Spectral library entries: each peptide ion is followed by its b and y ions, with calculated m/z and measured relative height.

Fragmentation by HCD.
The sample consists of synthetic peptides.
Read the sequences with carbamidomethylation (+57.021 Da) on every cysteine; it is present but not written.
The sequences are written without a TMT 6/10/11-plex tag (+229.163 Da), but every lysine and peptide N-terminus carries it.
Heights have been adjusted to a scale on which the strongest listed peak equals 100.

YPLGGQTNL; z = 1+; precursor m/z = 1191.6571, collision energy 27
347.193 1 y3
393.234 47 b1
490.286 4 b2
589.294 3 y6
603.370 24 b3
660.392 14 b4
702.378 1 y7
717.413 9 b5
799.431 100 y8
845.472 21 b6
946.520 14 b7
1060.562 16 b8

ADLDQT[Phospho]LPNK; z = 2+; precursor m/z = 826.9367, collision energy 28
301.207 11 b1
376.276 27 y1
416.234 30 b2
490.319 3 y2
529.318 9 b3
587.371 100 y3
644.345 48 b4
700.456 43 y4
772.404 16 b5
1009.528 5 y6
1237.639 4 y8
1352.666 3 y9

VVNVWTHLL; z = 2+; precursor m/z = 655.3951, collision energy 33
245.186 6 y2
329.239 6 b1
382.245 28 y3
428.307 4 b2
483.293 9 y4
533.306 100 b7++
542.350 13 b3
589.848 48 b8++
641.418 38 b4
669.372 3 y5
827.498 31 b5
928.545 77 b6
981.552 1 y8
1065.604 3 b7

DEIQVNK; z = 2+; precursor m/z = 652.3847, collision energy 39
345.197 100 b1
376.276 72 y1
474.240 70 b2
490.319 34 y2
587.324 38 b3
589.387 20 y3
715.382 61 b4
717.446 18 y4
814.451 19 b5
830.530 14 y5
928.494 8 b6

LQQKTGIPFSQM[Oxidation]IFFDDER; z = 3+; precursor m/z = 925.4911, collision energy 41
175.119 33 y1
304.162 100 y2
343.254 21 b1
419.188 29 y3
471.313 15 b2
478.818 9 b4++
529.342 17 b5++
534.215 4 y4
557.853 64 b6++
599.371 10 b3
614.395 36 b7++
662.921 3 b8++
681.284 6 y5
736.456 6 b9++
779.971 5 b10++
828.352 10 y6
844.001 6 b11++
941.436 5 y7
956.629 4 b4
1057.677 3 b5
1114.698 9 b6
1227.782 5 b7

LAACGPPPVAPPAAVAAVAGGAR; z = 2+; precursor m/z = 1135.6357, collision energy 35
175.119 7 y1
343.254 30 b1
360.199 4 y4
414.291 40 b2
431.236 7 y5
485.328 30 b3
530.305 3 y6
554.317 7 y13++
601.342 4 y7
645.359 37 b4
672.379 6 y8
702.381 69 b5
736.423 11 y17++
771.447 7 y9
784.949 8 y18++
799.433 17 b6
842.484 3 y10
896.486 2 b7
913.521 2 y11
1010.574 13 y12
1092.607 24 b9
1107.627 100 y13
1163.644 41 b10
1178.664 28 y14
1277.732 6 y15
1374.785 27 y16
1471.838 44 y17
1568.891 34 y18
1625.912 27 y19
1785.943 14 y20
1856.980 9 y21
1928.017 11 y22